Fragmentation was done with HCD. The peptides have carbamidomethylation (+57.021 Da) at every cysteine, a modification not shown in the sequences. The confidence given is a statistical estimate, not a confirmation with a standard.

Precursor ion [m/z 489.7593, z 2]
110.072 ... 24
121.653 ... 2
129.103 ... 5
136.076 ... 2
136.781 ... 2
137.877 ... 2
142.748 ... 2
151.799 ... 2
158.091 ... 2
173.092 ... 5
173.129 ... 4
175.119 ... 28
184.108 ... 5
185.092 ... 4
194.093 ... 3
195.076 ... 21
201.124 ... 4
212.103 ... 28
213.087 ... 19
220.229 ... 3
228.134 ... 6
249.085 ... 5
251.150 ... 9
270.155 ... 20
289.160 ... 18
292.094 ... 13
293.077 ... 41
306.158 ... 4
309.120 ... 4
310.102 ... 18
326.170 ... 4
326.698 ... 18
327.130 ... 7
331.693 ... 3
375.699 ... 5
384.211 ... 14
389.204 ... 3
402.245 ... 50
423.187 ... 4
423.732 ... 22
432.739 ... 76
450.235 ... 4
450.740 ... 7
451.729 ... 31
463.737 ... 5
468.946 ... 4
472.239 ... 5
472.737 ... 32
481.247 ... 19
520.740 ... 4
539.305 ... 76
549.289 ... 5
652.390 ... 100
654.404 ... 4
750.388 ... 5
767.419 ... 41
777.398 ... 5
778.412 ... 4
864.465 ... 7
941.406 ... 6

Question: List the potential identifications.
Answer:
* NPDLHLNR 0.99

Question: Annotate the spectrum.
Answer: y1 175.119, y2 289.160, y3 402.245, y4 539.305, y4^2+ 270.155, y5 652.390, y5^2+ 326.698, y6 767.419, y6^2+ 384.211, y7 864.465, y7^2+ 432.739, b2 212.103, b3 327.130, y1-17 158.091, y6-17 750.388, y6-17^2+ 375.699, y7-18^2+ 423.732, b2-18 194.093, b2-17 195.076, b3-18 309.120, b3-17 310.102, b4-17 423.187, a2 184.108, prec-17^2+ 481.247, PD-28 internal 185.092, PD internal 213.087, LN internal 228.134, LH internal 251.150, PDL internal 326.170, immonium H 110.072

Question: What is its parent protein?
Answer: Tetratricopeptide repeat protein 5 (TTC5, Q8N0Z6), residues 223 to 230.

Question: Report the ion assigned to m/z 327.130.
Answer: m/z 327.130 is b3: the first 3 residues (NPD), charge 1+.

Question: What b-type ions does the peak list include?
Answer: b2 and b3.